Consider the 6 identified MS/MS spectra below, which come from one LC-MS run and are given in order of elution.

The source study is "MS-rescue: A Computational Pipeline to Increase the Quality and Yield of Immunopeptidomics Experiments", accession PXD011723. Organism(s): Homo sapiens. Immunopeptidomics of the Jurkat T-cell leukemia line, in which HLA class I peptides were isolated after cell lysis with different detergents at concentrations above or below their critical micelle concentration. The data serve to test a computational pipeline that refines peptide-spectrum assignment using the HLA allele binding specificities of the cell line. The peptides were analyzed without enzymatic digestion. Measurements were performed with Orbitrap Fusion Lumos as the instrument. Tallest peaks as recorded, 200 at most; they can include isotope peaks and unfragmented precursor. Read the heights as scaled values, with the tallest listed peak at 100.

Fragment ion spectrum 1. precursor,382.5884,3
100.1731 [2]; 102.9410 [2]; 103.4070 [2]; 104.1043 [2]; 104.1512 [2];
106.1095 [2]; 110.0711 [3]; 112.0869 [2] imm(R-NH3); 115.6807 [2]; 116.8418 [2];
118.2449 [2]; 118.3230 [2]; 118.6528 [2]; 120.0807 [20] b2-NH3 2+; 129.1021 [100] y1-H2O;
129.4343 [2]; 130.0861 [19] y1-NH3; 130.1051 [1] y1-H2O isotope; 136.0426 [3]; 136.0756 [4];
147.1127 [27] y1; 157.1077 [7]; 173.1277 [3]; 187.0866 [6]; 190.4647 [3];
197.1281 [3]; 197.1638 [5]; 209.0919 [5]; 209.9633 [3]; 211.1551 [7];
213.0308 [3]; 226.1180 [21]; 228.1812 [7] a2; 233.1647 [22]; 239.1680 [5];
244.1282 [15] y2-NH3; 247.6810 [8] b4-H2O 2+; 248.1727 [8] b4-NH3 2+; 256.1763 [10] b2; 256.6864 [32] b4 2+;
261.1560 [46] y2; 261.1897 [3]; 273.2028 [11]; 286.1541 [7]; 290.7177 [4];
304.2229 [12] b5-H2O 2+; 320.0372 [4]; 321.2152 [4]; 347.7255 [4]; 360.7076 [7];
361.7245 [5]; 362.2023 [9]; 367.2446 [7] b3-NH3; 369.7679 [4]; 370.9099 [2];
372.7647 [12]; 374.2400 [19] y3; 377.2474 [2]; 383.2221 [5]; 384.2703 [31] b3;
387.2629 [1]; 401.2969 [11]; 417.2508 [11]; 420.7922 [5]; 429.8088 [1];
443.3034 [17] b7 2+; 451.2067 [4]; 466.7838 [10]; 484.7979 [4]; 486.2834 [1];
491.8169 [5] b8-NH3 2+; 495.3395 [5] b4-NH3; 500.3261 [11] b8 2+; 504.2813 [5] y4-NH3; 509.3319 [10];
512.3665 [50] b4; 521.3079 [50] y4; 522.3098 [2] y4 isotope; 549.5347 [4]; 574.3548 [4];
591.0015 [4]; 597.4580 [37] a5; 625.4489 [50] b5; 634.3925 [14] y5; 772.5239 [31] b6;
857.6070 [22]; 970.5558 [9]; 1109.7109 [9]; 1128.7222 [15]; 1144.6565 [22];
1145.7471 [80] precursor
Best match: RVKKIFLNK, very high
Modifications: none
Mass error: -0.9 ppm
Protein: Protein furry homolog-like (FRYL, O94915)
Organism: Homo sapiens

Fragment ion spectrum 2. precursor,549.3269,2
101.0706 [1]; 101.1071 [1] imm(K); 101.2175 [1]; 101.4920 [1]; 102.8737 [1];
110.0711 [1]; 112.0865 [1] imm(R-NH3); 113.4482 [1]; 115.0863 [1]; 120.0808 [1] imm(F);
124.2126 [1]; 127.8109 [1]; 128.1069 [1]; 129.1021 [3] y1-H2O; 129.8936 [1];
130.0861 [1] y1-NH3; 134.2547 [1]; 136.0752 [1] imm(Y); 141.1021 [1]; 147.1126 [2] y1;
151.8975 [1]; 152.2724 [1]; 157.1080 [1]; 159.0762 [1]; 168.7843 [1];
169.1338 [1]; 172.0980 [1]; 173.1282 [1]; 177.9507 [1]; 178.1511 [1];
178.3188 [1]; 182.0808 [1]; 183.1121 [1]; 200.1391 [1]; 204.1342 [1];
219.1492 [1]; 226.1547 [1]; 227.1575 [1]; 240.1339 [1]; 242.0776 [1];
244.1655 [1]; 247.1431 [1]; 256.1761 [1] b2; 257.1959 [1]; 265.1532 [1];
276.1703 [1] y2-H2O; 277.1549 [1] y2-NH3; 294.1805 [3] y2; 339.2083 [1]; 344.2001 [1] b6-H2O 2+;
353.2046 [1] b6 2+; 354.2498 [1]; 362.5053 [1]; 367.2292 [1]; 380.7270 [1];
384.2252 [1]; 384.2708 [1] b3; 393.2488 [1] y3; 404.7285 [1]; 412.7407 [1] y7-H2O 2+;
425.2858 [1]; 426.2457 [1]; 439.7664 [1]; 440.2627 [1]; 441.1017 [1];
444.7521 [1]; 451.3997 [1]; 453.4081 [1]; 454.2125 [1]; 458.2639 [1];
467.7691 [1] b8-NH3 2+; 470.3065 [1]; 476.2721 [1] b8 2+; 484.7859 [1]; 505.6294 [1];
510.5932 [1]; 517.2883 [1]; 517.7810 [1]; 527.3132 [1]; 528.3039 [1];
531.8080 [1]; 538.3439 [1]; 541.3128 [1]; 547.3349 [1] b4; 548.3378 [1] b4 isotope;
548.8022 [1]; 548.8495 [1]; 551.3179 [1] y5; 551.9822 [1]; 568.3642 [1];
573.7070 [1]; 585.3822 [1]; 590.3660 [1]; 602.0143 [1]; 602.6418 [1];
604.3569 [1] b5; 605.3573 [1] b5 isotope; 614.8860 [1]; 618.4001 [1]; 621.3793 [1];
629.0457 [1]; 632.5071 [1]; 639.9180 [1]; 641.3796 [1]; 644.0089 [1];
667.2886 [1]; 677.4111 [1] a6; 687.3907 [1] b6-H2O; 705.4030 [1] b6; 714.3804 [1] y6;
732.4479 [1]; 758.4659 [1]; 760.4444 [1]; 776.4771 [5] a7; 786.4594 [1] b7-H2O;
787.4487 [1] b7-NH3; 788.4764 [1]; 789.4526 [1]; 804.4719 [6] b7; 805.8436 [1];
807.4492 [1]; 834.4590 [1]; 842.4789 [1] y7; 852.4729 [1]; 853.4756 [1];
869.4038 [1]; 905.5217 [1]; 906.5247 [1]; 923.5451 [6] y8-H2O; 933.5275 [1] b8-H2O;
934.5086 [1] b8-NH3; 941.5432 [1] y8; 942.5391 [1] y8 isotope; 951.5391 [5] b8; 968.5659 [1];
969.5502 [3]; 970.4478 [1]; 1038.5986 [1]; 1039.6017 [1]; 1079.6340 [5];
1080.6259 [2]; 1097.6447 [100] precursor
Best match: RVKYGTVFK, high
Modifications: none
Mass error: -0.1 ppm
Protein: Paired amphipathic helix protein Sin3a (SIN3A, Q96ST3)
Organism: Homo sapiens

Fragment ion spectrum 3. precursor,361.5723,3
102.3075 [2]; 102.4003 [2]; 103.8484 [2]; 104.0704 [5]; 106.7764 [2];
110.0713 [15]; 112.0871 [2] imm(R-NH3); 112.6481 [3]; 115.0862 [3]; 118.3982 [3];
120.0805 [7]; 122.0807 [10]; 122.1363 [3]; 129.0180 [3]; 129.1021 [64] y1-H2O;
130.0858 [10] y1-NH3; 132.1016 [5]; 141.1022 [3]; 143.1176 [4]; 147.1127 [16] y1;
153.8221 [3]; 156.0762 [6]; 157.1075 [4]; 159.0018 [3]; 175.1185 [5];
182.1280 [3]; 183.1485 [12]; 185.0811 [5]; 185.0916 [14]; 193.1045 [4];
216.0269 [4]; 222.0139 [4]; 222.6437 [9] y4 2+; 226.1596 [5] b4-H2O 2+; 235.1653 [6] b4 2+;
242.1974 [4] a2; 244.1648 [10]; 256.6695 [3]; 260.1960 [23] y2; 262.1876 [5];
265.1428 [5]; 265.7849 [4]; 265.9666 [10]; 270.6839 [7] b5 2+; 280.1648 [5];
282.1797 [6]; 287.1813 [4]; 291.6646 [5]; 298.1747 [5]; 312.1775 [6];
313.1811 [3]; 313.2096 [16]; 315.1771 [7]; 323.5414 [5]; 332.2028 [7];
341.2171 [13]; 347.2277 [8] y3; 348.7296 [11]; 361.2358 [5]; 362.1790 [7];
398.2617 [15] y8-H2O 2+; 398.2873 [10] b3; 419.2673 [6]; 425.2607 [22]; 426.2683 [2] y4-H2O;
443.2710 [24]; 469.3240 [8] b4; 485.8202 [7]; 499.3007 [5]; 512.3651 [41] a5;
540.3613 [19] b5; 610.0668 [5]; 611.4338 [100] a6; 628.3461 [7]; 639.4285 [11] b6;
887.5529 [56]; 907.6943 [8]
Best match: RIKAAVPSIK, very high
Modifications: none
Mass error: -1.9 ppm
Protein: Phosphoglycerate kinase 1 (PGK1, P00558)
Organism: Homo sapiens

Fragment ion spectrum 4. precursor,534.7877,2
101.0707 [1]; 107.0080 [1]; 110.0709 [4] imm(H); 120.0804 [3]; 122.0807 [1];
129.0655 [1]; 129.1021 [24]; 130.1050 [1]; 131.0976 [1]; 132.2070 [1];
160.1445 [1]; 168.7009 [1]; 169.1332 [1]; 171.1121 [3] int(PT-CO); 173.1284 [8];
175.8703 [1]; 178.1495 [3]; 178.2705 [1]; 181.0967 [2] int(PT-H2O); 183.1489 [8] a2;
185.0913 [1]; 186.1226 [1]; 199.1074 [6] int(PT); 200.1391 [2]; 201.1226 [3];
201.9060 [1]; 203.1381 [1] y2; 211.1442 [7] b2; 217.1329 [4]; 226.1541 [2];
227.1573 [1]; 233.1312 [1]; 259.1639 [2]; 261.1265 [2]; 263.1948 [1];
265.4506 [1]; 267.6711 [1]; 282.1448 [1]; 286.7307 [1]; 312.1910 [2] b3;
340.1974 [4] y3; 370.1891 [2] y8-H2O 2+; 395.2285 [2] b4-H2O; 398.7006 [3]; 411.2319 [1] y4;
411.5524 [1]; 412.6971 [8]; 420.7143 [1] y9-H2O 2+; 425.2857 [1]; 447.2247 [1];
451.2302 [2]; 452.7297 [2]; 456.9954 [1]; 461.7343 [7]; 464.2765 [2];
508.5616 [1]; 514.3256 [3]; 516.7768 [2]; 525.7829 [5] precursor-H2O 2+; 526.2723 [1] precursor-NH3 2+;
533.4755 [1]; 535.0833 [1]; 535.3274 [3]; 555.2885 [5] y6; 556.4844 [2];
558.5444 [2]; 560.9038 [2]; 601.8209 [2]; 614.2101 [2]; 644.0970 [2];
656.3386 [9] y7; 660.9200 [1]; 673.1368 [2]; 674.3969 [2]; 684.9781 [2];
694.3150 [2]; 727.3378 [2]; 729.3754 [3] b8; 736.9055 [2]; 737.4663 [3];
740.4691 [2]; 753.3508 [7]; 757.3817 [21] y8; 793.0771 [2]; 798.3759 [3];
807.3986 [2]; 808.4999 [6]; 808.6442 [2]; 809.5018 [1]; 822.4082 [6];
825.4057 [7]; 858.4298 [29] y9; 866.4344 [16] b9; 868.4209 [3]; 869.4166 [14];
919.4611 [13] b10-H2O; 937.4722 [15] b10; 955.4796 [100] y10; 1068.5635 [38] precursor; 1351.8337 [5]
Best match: LPTTTGSAHAL, very high
Modifications: none
Mass error: -0.3 ppm
Protein: tRNA (34-2'-O)-methyltransferase regulator WDR6 (WDR6, Q9NNW5)
Organism: Homo sapiens

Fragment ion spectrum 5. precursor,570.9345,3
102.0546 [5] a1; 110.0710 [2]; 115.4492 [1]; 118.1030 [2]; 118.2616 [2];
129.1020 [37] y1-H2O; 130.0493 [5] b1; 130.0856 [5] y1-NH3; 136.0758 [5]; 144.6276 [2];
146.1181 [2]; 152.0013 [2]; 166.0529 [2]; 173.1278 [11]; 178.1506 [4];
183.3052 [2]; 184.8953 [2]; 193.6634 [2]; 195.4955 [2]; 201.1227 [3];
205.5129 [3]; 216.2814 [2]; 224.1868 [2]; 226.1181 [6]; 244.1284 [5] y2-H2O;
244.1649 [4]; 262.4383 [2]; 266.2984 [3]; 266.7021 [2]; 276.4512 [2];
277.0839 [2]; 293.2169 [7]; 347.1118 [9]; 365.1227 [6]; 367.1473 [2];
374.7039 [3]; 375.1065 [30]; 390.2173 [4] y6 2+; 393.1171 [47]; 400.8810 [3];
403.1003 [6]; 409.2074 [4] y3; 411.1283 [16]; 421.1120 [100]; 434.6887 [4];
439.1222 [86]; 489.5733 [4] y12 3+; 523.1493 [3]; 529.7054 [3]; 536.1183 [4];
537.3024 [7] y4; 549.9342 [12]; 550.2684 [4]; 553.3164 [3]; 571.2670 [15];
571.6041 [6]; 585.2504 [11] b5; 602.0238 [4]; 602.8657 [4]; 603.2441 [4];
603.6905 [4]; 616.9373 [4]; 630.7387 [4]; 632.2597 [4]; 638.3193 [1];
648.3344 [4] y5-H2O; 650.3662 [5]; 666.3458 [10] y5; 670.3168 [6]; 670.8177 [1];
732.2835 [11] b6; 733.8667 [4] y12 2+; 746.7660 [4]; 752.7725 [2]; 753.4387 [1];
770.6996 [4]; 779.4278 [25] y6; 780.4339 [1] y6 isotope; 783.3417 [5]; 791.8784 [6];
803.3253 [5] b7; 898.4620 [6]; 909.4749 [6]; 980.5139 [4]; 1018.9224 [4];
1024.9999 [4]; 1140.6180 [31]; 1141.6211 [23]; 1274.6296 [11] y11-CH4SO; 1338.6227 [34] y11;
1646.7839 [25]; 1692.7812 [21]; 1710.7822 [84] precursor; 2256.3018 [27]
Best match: [Acetyl]-SDKPDM[Oxidation]AEIEKFDK, very high
Modifications: acetylation on the N-terminus and oxidation on M6
Mass error: -0.1 ppm
Protein: Thymosin beta-4 (TMSB4X, P62328)
Organism: Homo sapiens

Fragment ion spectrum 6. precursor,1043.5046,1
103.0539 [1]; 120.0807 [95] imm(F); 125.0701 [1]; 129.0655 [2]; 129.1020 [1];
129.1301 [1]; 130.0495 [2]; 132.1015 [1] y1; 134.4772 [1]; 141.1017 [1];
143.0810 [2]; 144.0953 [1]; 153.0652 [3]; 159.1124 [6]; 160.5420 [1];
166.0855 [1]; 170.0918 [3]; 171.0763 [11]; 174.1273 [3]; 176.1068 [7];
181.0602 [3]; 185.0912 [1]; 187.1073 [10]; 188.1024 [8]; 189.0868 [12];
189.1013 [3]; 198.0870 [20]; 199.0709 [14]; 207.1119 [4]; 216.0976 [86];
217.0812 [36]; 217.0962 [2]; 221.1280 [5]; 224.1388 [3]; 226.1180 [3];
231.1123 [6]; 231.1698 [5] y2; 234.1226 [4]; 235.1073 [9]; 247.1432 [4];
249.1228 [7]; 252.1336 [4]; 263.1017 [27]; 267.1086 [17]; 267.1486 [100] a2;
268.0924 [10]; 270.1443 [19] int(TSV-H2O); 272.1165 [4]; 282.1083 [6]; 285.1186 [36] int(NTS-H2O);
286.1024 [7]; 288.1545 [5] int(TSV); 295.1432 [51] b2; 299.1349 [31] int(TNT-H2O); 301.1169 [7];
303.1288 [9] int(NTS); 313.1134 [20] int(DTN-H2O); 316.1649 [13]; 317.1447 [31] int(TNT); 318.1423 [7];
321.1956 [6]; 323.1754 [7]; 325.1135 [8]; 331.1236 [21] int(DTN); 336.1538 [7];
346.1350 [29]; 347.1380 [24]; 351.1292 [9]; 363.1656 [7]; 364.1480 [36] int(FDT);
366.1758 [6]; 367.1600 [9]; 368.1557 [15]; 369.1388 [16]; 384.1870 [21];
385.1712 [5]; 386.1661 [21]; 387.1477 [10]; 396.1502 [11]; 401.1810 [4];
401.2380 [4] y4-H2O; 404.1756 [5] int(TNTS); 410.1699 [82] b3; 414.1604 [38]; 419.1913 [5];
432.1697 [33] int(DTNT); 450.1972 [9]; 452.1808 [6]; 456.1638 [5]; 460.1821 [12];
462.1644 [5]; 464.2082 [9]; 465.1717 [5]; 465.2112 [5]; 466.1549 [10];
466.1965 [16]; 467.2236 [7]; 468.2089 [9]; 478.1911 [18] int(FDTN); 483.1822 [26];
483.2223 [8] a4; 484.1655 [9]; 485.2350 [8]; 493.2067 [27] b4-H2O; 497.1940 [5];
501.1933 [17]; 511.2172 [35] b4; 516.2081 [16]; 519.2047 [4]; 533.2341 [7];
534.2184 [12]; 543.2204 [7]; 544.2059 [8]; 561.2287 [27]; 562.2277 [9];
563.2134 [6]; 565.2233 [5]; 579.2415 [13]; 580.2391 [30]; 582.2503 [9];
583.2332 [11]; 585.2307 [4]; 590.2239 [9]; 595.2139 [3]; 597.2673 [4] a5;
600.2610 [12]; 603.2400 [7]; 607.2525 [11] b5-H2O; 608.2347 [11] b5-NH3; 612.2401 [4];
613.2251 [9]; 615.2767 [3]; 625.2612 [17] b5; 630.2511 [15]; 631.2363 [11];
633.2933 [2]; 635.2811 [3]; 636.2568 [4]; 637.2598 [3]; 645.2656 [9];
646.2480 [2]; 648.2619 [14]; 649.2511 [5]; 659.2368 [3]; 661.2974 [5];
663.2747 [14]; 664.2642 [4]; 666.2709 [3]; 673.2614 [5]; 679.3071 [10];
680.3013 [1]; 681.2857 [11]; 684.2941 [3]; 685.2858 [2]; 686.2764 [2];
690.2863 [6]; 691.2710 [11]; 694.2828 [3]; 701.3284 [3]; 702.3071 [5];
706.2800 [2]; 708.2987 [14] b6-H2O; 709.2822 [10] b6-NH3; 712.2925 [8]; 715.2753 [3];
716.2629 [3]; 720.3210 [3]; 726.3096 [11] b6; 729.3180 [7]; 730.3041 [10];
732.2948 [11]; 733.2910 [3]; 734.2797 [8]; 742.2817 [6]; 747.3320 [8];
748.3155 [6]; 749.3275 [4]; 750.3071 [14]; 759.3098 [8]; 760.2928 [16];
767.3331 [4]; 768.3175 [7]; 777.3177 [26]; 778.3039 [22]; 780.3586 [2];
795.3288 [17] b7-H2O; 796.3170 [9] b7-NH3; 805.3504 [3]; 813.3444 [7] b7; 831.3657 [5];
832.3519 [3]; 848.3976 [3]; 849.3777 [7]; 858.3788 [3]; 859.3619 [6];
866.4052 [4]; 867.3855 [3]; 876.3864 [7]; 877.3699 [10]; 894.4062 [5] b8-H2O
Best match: FFDTNTSVL, very high
Modifications: none
Mass error: +0.2 ppm
Protein: Cytoskeleton-associated protein 5 (CKAP5, Q14008)
Organism: Homo sapiens